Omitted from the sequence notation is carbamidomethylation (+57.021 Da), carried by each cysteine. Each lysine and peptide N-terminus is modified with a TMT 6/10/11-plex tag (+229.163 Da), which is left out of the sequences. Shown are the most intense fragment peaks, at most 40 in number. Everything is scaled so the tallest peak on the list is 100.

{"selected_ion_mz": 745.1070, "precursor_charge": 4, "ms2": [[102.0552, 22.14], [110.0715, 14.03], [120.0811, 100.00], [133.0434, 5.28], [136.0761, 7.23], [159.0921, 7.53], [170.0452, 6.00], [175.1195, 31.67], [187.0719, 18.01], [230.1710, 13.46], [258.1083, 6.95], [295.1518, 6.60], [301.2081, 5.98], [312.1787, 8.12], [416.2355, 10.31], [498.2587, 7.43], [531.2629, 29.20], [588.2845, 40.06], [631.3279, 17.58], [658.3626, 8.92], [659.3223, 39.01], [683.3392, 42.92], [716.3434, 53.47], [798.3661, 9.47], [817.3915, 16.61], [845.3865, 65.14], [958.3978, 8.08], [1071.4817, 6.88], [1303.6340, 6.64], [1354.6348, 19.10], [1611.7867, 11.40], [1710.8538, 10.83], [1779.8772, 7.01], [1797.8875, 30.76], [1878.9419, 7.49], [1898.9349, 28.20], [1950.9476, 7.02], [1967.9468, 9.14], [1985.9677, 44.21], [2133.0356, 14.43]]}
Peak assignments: [(102.0552, "immonium E"), (110.0715, "immonium H"), (120.0811, "immonium F"), (133.0434, "immonium C(cam)"), (159.0921, "immonium W"), (175.1195, "y1"), (187.0719, "GE internal"), (230.1710, "whole tag"), (258.1083, "AGE internal"), (295.1518, "y2-NH3"), (301.2081, "b1"), (312.1787, "y2"), (416.2355, "b2"), (498.2587, "y3"), (531.2629, "b3"), (588.2845, "b4"), (631.3279, "a5"), (659.3223, "b5"), (683.3392, "y5"), (716.3434, "b6"), (798.3661, "y6"), (817.3915, "a7"), (845.3865, "b7"), (958.3978, "y7"), (1071.4817, "y8"), (1354.6348, "y11"), (1611.7867, "y13"), (1710.8538, "y14"), (1779.8772, "y15-H2O"), (1797.8875, "y15"), (1898.9349, "y16"), (1967.9468, "y17-H2O"), (1985.9677, "y17"), (2133.0356, "y18")]
Peptide matches:
#1 ADDGAGEFSTSVTRPSVLCDGQWHR (confidence 0.99)
PTMs: only the fixed ones
Formula: C123[13C]4H194N37[15N]O43S
Explained intensity: 95%
Backbone bonds with an ion: 20 of 24
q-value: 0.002
From protein: Laminin subunit alpha-5 (LAMA5, O15230)
Position in protein: 3583-3607
Taxon: Homo sapiens

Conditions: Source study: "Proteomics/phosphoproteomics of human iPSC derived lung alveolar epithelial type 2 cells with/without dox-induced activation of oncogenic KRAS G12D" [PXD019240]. The sample analysed here came from Homo sapiens. Sample details: strain: iPSC line with NKX2-1 GFP and SFTPC tdTomato reporters; material: iPSC-derived alveolar epithelial type 2 cells; genotype: doxycycline-inducible KRAS G12D in AAVS1; extract: whole proteome; tmt mix: doxycycline vs vehicle. The peptides result from digestion with trypsin. Spectrometer: Q Exactive HF-X. Charge deconvolution was applied to those fragments whose charge was readable.